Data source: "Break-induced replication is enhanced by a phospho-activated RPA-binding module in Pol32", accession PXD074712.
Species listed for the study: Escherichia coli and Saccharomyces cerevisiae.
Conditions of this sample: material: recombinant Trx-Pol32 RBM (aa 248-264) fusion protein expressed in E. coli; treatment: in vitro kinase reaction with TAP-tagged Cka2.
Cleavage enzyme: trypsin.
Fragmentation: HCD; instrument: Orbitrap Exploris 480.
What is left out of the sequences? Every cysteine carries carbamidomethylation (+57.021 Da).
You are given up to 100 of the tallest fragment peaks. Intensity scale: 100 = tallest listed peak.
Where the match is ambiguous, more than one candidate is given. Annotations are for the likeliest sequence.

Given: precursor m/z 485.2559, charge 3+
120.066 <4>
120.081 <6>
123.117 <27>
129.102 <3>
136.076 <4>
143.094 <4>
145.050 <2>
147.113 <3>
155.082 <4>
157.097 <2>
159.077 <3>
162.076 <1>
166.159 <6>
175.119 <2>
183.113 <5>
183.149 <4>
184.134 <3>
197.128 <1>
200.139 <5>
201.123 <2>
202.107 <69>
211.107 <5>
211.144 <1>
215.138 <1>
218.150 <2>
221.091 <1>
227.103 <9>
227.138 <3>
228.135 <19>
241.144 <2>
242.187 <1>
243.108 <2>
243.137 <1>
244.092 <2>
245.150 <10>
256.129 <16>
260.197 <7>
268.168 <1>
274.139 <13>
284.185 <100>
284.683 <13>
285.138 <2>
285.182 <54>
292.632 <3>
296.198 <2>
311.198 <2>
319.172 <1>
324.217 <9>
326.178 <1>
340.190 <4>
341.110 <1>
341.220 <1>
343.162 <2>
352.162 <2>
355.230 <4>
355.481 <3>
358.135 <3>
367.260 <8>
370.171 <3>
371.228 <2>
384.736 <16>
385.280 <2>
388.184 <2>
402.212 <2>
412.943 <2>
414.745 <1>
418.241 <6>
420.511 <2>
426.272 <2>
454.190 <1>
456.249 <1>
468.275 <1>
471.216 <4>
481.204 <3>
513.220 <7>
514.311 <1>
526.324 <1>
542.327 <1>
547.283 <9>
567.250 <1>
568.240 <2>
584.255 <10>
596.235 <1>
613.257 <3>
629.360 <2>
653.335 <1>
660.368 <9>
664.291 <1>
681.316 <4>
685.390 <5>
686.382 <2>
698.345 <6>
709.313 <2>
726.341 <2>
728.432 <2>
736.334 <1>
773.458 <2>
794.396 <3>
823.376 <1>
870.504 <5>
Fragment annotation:
175.119  y_1
319.172  y_3
418.241  y_4
547.283  y_5
660.368  y_6
773.458  y_7
870.504  y_8
513.220  b_4
584.255  b_5
292.632  b_5²⁺
681.316  b_6
794.396  b_7
120.081  immonium F
Peptide: HFNNAPIIEVSGR (prob. 90%)
Error: -1.0 ppm; Share of listed intensity explained: 11%; Species: Escherichia coli; Precursor neutral mass: 1452.746 Da; Stretches of unproven order: H1-N4, S11-G12